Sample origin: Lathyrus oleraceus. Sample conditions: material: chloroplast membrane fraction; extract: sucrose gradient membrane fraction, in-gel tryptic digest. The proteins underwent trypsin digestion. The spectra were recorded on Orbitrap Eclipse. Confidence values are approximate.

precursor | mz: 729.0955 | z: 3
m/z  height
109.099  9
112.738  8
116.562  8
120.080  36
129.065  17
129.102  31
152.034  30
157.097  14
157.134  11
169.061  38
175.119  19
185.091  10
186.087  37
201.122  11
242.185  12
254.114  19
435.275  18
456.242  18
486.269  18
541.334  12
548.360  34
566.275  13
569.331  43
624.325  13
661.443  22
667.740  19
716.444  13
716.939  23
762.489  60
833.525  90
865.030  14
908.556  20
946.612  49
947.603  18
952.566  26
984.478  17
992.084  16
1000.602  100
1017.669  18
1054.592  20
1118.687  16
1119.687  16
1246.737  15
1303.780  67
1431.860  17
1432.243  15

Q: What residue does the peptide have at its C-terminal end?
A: The residue is arginine (R).

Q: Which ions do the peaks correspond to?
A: 175.119 = y1 | 435.275 = y3 | 548.360 = y4 | 661.443 = y5 | 762.489 = y6 | 833.525 = y7 | 946.612 = y8 | 1118.687 = y10 | 1246.737 = y11 | 1303.780 = y12 | 1431.860 = y13 | 716.444 = y13(2+) | 865.030 = y16(2+) | 908.556 = y17(2+) | 1000.602 = y19(2+) | 186.087 = b2 | 992.084 = y19-17(2+) | 169.061 = b2-17 | 157.097 = internal PS-28 | 185.091 = internal PS | 201.122 = internal SL | 242.185 = internal LK | 456.242 = internal PSSLA | 569.331 = internal PSSLAL | 120.080 = immonium F | 1119.687 = y10 13C

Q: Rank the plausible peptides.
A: GQPSSLALKGQTAIATILFLR
Probability: 99%
Close rivals: nothing close

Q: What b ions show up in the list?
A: b2.

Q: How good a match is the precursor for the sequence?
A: Calc. m/z 729.0950, error +0.7 ppm.